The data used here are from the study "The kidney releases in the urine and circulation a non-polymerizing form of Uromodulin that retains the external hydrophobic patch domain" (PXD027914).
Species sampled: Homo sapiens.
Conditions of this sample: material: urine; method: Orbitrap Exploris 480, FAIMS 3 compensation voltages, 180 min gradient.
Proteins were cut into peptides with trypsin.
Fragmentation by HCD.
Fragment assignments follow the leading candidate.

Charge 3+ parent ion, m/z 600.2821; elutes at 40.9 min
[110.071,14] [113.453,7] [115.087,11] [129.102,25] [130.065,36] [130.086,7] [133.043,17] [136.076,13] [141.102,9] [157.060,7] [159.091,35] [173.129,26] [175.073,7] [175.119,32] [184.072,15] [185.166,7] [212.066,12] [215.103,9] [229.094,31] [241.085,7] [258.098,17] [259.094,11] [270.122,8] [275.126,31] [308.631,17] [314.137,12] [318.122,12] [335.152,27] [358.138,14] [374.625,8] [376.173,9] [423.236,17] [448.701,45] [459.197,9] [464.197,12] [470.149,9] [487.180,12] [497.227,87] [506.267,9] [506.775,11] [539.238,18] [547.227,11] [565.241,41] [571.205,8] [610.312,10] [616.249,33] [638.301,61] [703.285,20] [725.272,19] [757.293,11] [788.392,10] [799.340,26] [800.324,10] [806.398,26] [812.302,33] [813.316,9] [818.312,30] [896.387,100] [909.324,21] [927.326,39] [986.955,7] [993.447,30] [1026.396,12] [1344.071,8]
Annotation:
* 896.39 = y7
* 497.23 = y8++
* 638.30 = b5
* 448.70 = y7++
* 175.12 = y1
* 275.13 = b2
* 993.45 = y8
* 799.34 = y6
* 806.40 = b7
* 539.24 = b4
* 423.24 = y3
* 133.04 = C(cam) immonium
* 110.07 = H immonium
* 136.08 = Y immonium
* 610.31 = a5
* 788.39 = b7-H2O
* 376.17 = b3
* 270.12 = b4++
Best candidate: HHTYVPAPPC[Carbamidomethyl]TDFTR (firm, 99%)
PTMs: carbamidomethylation on C10
Chemical formula: C80H115N23O23S
Precursor mass error: -0.7 ppm
Share of listed intensity explained: 43%
Backbone bonds with an ion: 9 of 14
From protein: N-acetylmuramoyl-L-alanine amidase (PGLYRP2, Q96PD5)
Location: 410-424
Species: Homo sapiens
Cleavage: one end was not made by the enzyme
Order not fixed by the main ion series: P6-A7, C10-D12, F13-T14